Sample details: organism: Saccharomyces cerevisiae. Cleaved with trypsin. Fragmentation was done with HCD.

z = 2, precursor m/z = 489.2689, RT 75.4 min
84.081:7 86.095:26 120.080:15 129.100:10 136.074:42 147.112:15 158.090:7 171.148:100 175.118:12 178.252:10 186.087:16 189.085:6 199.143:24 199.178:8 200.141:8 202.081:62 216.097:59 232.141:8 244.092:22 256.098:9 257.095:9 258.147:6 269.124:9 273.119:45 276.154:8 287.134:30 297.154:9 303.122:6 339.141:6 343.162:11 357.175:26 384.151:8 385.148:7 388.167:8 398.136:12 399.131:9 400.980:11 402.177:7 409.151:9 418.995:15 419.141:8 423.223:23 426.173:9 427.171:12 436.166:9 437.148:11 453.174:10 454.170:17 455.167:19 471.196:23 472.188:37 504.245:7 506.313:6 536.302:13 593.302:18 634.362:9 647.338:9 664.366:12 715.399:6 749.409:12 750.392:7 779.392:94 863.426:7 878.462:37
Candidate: VVDQLFEK, probability 0.99
Intensity explained: 39%; Backbone bonds with an ion: 7 of 7; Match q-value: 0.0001
What each peak is:
171.148  a2
779.392  y6
878.462  y7
86.095  Imm-L/I
357.175  internal DQL
199.143  b2
423.223  y3
147.112  y1
120.080  Imm-F
536.302  y4
664.366  y5
343.162  internal VDQ
129.100  y1-18
647.338  y5-17
276.154  y2
84.081  Imm-K-17
504.245  internal DQLF
258.147  y2-18